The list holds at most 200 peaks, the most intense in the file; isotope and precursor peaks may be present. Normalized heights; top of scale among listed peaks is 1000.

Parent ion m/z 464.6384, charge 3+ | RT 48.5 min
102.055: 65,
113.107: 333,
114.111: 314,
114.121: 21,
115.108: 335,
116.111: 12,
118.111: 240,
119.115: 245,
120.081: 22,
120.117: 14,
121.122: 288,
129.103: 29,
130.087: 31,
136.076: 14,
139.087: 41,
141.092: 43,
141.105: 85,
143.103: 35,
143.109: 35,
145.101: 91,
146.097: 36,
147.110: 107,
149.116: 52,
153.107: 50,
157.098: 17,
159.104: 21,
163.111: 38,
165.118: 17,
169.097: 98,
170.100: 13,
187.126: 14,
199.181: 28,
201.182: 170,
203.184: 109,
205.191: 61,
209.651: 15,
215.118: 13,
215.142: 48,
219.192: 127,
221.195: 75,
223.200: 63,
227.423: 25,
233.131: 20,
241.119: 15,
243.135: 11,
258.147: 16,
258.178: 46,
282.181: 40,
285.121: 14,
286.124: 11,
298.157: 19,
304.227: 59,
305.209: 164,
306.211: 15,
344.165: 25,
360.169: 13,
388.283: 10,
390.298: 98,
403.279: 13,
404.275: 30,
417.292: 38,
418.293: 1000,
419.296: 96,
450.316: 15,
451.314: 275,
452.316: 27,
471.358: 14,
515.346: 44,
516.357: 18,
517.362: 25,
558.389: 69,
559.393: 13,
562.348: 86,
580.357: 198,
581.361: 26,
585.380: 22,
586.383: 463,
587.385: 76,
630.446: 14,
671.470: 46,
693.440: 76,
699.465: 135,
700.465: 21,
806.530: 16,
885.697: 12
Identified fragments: b1 at 418.29, b3 at 586.38, reporter ion at 115.11, reporter ion at 113.11, reporter ion at 114.11, reporter ion at 121.12, y1 at 451.31, reporter ion at 119.12, reporter ion at 118.11, y2 at 580.36, intact tag at 305.21, b4 at 699.47, a1 at 390.30, internal-PA at 169.10, b1 M+1 at 419.30, y2-H2O at 562.35, y3 at 693.44, b3 M+1 at 587.39, a3 at 558.39, imm(E) at 102.06, a4 at 671.47, b2 at 515.35, internal-PAL at 282.18, y1 M+1 at 452.32, y2 M+1 at 581.36, b4 M+1 at 700.47, reporter ion at 114.12, y4 at 806.53, intact tag M+1 at 306.21, reporter ion at 120.12, internal-PA M+1 at 170.10, a3 M+1 at 559.39, reporter ion at 116.11
Putative peptide: (itraq8)-LPALLEK(itraq8), probability 95%
Chemical formula: C51[13C]14H114N14[15N]2O16
Calculated monoisotopic mass: 1390.9009 Da
Error: -5.4 ppm
Backbone bonds with an ion: 6 of 6
Order not fixed by the main ion series: none

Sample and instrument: This one is from Capra hircus. The sample: strain: Anhui white goat; material: ovary; itraq mix: prepubertal and pubertal ovaries. Digest: trypsin. Acquisition instrument: Q Exactive HF.